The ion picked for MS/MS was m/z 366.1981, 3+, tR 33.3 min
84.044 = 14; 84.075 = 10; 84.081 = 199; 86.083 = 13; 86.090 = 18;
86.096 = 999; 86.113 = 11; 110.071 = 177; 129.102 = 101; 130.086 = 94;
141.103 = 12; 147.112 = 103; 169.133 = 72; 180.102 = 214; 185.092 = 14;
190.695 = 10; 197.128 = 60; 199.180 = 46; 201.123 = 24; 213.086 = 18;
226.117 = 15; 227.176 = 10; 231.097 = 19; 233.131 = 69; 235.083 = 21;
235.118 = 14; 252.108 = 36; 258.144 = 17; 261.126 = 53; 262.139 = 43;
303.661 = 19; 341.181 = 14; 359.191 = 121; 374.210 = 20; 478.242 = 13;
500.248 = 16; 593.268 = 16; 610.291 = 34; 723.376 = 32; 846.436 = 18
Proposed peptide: IM(ox)LLNHPDK
Est. probability: 0.99
Chemical formula: C48H81N13O14S; Calculated mass: 1095.5747 Da; Explained intensity: 89%; Bond coverage: 6 of 8; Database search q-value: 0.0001; Protein's organism: Homo sapiens; Precursor neutral mass: 1095.572 Da; Order not fixed by the main ion series: I1-M2, N5-H6
Explained peaks:
86.096,imm. L/I
180.102,y3²⁺
84.081,imm. K-NH3
110.071,imm. H
359.191,y3
147.112,y1
129.102,y1-H2O
130.086,y1-NH3
233.131,a2
197.128,b2-CH4SO
261.126,b2
199.180,int LL-CO
262.139,y2
252.108,int NH
610.291,y5
723.376,y6
374.210,b3
213.086,int PD
593.268,y5-NH3
235.118,int HP
185.092,int PD-CO
341.181,y3-H2O
478.242,y4-H2O
227.176,int LL

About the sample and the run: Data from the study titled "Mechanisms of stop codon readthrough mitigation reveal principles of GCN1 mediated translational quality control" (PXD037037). Species in the dataset: Caenorhabditis elegans and Homo sapiens. The peptides come from proteins digested with trypsin. Peptides were fragmented with HCD and the spectra were recorded on Q Exactive HF.